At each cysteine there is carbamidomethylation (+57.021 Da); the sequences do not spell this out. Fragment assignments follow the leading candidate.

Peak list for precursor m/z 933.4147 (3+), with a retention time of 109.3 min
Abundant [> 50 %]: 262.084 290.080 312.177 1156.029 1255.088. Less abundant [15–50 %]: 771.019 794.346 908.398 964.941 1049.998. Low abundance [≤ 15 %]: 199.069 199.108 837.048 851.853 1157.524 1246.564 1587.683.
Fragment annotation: 312.177 -> y2 +HR, 1157.524 -> y11, 1587.683 -> y16, 794.346 -> y16++, 851.853 -> y17++ +D, 908.398 -> y18++ +I, 964.941 -> y19++ +I, 1049.998 -> y21++ +GI, 1156.029 -> y23++ +PD, 1255.088 -> y25++ +PT, 290.080 -> b2 +CE, 1246.564 -> y25-NH3++, 262.084 -> a2, 199.108 -> internal PT
Sequence: CEPTPDGIIIDGGQMGGGEVHGHGDHR (prob. 90%)
Modifications: only the fixed ones; Monoisotopic mass: 2797.2297 Da; Precursor error: -2.6 ppm; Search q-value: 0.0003; Order not fixed by the main ion series: C1-E2, P3-T4, P5-D6, G7-I8, G12-G16, G17-D25, H26-R27

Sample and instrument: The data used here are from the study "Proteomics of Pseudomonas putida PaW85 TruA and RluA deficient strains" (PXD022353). organism=Pseudomonas putida KT2440. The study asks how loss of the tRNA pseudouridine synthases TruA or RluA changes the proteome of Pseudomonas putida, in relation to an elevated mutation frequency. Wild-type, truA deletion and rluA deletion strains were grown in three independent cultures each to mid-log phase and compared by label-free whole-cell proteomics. Sample conditions: strain: PaW85 (KT2440 isogenic); material: whole cells; genotype: wild type; medium: M9 glucose + casamino acids; time: mid-log phase. Proteins were proteolysed with trypsin. The mass spectrometer used for acquisition was LTQ Orbitrap XL.